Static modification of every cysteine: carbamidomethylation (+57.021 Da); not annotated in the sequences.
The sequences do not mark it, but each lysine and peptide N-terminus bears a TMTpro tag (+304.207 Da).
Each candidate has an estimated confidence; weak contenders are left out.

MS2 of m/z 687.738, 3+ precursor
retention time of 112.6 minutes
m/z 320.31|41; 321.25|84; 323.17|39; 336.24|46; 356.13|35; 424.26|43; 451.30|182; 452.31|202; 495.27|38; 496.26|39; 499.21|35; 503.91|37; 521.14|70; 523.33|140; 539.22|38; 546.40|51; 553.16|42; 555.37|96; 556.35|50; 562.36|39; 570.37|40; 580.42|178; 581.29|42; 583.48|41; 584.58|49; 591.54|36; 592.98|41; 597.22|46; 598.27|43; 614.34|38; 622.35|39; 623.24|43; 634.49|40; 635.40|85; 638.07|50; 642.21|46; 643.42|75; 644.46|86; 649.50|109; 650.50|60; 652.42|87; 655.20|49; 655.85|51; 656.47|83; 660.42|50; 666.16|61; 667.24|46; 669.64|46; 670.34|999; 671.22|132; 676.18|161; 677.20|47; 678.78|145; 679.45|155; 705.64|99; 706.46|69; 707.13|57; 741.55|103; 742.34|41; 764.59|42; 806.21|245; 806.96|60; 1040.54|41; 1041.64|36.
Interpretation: HIPQFLQEALEK (95%)
Modifications: only the fixed ones | Elemental formula: C83[13C]14H155N19[15N]4O25 | Monoisotopic mass: 2060.1916 Da | Matched intensity: 23% | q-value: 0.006 | Protein match: General transcription factor 3C polypeptide 4 (GTF3C4, Q9UKN8) | Protein's organism: Homo sapiens | Order not shown by the fragments: H1-I2, Q4-L6, Q7-E8, A9-L10
Fragment ions: 451.30 [y1]; 555.37 [b2]; 562.36 [y2-H2O]; 580.42 [y2]; 581.29 [y2 iso1]; 649.50 [b8(2+)]; 652.42 [b3]; 705.64 [y9(2+)]; 741.55 [b10(2+)]; 764.59 [y4]; 806.21 [b11(2+)]; 1040.54 [b6]

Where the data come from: Source species: Homo sapiens. The sample: strain: HEK293; material: streptavidin pulldown of cell lysate; extract: biotinylated proteins (BASU proximity labelling, streptavidin enrichment); mixed conditions: ZIKV sfRNA-BoxB or control RNA motif, Zika virus or mock infection. The sample was digested using trypsin. Measured on Q Exactive HF (CID). Expect fragment mass errors of up to 0.5 m/z.